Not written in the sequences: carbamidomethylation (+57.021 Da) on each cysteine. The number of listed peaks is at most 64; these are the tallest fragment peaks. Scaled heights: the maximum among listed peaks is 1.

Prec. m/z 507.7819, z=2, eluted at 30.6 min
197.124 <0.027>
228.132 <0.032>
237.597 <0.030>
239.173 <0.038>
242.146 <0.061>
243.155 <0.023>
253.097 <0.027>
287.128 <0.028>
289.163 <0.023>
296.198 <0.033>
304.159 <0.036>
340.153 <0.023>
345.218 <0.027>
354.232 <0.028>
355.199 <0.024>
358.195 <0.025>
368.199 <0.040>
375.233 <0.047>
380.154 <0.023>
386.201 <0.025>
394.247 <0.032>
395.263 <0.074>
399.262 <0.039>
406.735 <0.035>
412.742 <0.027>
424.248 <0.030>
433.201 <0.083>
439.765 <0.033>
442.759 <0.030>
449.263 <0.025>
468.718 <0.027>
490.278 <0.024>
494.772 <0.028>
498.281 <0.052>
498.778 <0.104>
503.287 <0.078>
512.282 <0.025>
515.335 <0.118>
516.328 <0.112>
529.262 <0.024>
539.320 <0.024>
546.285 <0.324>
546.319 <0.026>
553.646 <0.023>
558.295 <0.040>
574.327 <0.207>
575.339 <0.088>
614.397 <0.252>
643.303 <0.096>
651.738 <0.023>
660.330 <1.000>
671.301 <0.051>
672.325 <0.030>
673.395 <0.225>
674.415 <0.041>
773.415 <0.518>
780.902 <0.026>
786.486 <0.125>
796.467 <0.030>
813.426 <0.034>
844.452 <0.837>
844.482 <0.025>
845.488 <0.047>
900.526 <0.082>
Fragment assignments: int. LN = 228.132; b3 = 242.146; y2-NH3 = 287.128; y2 = 304.159; y3 = 433.201; parent-H2O++ = 498.778; y4-NH3 = 529.262; y4 = 546.285; y5-NH3 = 643.303; y5 = 660.330; y6 = 773.415; y7 = 844.452
Call: GIALNLEER
Est. probability: 99%
Modified residues: none
Molecular formula: C43H75N13O15
Calculated mass: 1013.5506 Da
Bond coverage: 6 of 8
Protein: Putative aldolase class 2 protein CC_1201 (CC_1201, Q9A8Z4)
Cleavage: one end was not made by the enzyme
Residues the ladder does not order: G1-I2, E8-R9

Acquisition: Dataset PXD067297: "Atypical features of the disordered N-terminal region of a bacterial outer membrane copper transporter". The biological source of the sample is Caulobacter vibrioides NA1000. Sample conditions: strain: NA1000; medium: PYE. Protease for the digest: trypsin. The experiment used timsTOF Pro as its mass spectrometer.